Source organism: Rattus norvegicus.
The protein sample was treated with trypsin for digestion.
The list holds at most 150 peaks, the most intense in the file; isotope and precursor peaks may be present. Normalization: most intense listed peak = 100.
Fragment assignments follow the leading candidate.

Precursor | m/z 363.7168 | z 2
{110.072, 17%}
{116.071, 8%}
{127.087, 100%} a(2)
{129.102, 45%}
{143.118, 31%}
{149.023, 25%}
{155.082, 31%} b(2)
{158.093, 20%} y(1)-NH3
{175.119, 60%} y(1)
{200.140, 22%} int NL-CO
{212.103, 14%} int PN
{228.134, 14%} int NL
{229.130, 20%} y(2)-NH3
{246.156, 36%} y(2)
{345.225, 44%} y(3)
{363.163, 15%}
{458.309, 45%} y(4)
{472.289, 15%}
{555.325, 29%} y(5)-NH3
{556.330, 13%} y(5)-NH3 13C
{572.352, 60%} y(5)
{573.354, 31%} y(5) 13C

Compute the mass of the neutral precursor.
725.419 Da, from (m/z − 1.00728) × 2.

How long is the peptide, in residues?
7 residues.

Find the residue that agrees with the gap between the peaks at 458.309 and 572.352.
Gap of 114.043 observed, consistent with residue mass 114.043 for asparagine (N).

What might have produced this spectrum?
GPNLVAR - 0.99

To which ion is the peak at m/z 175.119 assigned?
The peak at m/z 175.119 is y(1): the last residue (R), charge 1+.

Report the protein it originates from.
Albumin (Alb, P02770), residues 596 to 602.